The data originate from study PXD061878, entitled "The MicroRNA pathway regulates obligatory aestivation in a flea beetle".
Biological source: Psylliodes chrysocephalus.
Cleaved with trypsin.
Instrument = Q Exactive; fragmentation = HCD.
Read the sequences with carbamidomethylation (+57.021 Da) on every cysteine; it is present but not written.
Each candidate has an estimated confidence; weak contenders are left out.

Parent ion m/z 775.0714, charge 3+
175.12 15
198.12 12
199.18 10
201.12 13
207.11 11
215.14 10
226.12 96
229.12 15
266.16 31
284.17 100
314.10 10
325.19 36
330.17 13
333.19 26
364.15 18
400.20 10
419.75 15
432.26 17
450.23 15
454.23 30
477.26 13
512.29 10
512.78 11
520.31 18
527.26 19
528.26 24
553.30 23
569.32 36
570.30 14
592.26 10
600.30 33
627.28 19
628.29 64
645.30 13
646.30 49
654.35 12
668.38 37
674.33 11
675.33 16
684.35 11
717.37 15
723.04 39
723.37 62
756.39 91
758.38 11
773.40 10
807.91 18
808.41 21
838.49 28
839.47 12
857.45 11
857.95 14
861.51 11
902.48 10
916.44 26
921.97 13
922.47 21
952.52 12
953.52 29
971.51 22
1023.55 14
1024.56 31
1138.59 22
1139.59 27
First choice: GVPQVEVTFDIDANGIVHVSAR
Confidence in the match: 99%
Modified residues: none
Chemical formula: C102H163N29O33
Theoretical neutral mass: 2322.1968 Da
Precursor mass error: -1.9 ppm
Bonds covered: 14 of 21
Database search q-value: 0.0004
Measured neutral mass: 2322.192 Da
Residues the ladder does not order: G1-V2, P3-Q4, T8-I11, G15-I16, S20-A21
Matched peaks:
- y1, 175.12
- y3, 333.19
- y4, 432.26
- y5, 569.32
- y6, 668.38
- y8, 838.49
- y8++, 419.75
- y9, 952.52
- y10++, 512.29
- y11, 1138.59
- y15++, 807.91
- y16++, 857.45
- y17++, 921.97
- y18++, 971.51
- y20+++, 723.04
- int(VPQ), 325.19
- int(EVT), 330.17
- int(TFD), 364.15
- int(PQVE), 454.23
- int(PQVEV), 553.30
- int(PQVEVT), 654.35
- y20+++ 13C, 723.37
- y15++ 13C, 808.41
- y16++ 13C, 857.95
- y17++ 13C, 922.47
- y11 13C, 1139.59